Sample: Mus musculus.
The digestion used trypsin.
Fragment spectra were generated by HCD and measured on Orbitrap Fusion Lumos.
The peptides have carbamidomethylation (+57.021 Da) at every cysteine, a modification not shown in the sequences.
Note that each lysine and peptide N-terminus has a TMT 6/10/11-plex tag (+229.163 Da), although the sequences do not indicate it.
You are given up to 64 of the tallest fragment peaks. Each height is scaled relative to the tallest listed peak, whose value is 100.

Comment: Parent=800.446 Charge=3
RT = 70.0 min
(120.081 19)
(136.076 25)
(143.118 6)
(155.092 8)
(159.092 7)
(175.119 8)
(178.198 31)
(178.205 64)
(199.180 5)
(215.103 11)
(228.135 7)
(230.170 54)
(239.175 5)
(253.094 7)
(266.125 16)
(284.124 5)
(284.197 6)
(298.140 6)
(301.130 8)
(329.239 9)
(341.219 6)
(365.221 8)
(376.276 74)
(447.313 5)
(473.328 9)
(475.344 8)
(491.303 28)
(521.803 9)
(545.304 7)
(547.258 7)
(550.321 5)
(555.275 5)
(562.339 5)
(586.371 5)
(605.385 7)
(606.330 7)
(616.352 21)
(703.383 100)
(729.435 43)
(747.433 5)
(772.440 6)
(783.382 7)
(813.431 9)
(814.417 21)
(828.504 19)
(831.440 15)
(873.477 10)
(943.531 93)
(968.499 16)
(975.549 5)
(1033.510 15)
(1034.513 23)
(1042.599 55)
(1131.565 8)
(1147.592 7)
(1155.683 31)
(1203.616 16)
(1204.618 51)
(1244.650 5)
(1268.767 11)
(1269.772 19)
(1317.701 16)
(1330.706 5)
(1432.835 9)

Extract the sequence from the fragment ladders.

Since the precursor at m/z 800.446 has charge 3+, its neutral mass is 2398.316 Da.

y ladder from the C-terminus, baseline water + proton = 19.018:
y1 376.276: +357.258 = K(+229.16)
y2 491.303: +115.027 = D
y3 606.330: +115.027 = D
y4 703.383: +97.053 = P
y5 831.440: +128.057 = Q
y6 968.499: +137.059 = H
y7 1131.565: +163.066 = Y
y8 1244.650: +113.085 = L/I
Between the last y ion and the whole peptide (MH+): 1154.67 = a gap that this step does not resolve

b series (read from the N-terminus; start 1.007, a proton):
b1 329.239: +328.232 = V with the terminal +229.16
b? 616.352: +287.113 = a gap that fits T + W (order open)
b? 729.435: +113.083 = L/I
b? 828.504: +99.069 = V
b? 943.531: +115.027 = D
b? 1042.599: +99.068 = V
b? 1155.683: +113.084 = L/I
b? 1268.767: +113.084 = L/I

From these steps alone: V[287.113]LVDVLLYHQPDDK. I and L are not distinguished.

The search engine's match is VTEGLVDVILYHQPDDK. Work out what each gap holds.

Gap 287.113 -> TEG (287.112)
Peptide mass: 2398.315 Da (calculated).

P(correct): 0.99
Marked peaks:
376.28 y1
491.30 y2
606.33 y3
703.38 y4
831.44 y5
968.50 y6
1131.57 y7
1244.65 y8
329.24 b1
616.35 b4
729.44 b5
828.50 b6
943.53 b7
1042.60 b8
1155.68 b9
1268.77 b10
813.43 y5-H2O
814.42 y5-NH3
215.10 VD internal
266.13 HQ internal
301.13 YH internal
136.08 immonium Y
230.17 cleaved tag